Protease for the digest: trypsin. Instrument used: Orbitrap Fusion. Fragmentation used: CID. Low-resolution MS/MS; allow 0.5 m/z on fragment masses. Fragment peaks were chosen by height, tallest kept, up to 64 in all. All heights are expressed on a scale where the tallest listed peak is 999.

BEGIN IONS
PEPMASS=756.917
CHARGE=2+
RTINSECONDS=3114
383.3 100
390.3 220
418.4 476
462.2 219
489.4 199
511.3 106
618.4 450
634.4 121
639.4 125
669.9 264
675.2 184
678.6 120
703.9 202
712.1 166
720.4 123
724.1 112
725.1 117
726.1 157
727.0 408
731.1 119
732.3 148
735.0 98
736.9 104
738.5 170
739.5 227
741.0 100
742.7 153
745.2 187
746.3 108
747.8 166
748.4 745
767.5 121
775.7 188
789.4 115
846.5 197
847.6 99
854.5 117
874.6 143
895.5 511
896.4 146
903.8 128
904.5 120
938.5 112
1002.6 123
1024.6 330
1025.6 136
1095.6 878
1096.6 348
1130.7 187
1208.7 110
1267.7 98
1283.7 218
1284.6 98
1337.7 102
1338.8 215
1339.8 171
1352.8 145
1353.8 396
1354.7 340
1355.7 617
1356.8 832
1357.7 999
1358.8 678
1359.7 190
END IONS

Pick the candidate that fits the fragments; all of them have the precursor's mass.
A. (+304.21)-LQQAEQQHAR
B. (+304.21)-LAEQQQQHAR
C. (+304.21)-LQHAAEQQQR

The peptide is (+304.21)-LAEQQQQHAR (B). How many b and y ions does each candidate match? 13 for A, 18 for B and 4 for C.

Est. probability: 0.99
Matched peaks: 383.3 [y3]; 390.3 [a1]; 418.4 [b1]; 489.4 [b2]; 511.3 [y4]; 618.4 [b3]; 639.4 [y5]; 747.8 [parent-H2O++]; 767.5 [y6]; 874.6 [b5]; 895.5 [y7]; 896.4 [y7 iso1]; 1002.6 [b6]; 1024.6 [y8]; 1025.6 [y8 iso1]; 1095.6 [y9]; 1096.6 [y9 iso1]; 1130.7 [b7]; 1267.7 [b8]; 1338.8 [b9]; 1339.8 [b9 iso1]